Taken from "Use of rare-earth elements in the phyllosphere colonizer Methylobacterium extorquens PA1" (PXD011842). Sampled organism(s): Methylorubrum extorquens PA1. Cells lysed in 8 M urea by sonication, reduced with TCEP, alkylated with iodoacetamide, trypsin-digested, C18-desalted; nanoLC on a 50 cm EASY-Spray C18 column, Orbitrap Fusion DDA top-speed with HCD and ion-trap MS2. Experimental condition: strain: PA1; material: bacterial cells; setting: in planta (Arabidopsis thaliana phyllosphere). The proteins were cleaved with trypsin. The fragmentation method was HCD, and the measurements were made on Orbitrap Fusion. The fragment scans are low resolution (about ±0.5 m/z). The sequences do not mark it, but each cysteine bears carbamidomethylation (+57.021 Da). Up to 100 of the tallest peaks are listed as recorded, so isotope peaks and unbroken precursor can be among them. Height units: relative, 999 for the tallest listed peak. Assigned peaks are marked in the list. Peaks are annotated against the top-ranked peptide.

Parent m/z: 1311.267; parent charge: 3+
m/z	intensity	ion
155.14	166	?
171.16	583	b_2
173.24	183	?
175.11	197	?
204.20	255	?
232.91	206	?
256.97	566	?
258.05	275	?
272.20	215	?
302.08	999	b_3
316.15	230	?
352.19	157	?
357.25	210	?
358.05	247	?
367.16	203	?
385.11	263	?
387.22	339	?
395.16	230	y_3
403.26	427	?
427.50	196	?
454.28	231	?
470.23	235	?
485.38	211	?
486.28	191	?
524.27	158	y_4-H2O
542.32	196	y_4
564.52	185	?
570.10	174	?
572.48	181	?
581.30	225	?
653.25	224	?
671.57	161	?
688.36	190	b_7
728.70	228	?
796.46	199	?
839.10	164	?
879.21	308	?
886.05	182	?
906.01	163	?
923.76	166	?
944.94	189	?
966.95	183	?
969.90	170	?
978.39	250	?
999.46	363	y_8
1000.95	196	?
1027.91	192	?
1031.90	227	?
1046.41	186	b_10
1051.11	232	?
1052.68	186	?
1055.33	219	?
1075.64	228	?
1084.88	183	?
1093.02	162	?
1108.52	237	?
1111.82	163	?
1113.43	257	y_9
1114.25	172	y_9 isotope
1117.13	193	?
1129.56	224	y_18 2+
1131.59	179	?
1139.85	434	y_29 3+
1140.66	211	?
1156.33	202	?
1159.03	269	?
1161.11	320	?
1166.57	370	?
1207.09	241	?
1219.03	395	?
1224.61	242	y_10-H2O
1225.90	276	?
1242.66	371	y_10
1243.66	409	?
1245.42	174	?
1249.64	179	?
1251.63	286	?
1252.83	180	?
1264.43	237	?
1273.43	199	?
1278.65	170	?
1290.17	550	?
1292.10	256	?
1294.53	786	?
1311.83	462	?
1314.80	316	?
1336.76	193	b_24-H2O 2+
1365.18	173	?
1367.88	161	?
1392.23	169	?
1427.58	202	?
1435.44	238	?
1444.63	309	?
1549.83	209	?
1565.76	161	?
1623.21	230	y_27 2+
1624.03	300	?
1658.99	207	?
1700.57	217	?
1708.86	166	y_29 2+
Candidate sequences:
1) VAMLTTADQDGTLNSRPM[Oxidation]WNNEIDENGDVWFFTK, probability 90%
Calculated mass: 3930.7829 Da; Share of listed intensity explained: 21%; Cleavages seen: 11 of 33; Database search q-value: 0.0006; Protein's organism: Methylorubrum extorquens; Neutral mass: 3930.779 Da; Stretches of unproven order: V1-A2, L4-T5, T6-A7, D8-D10, G11-R16, P17-D24, G27-W30, F32-K34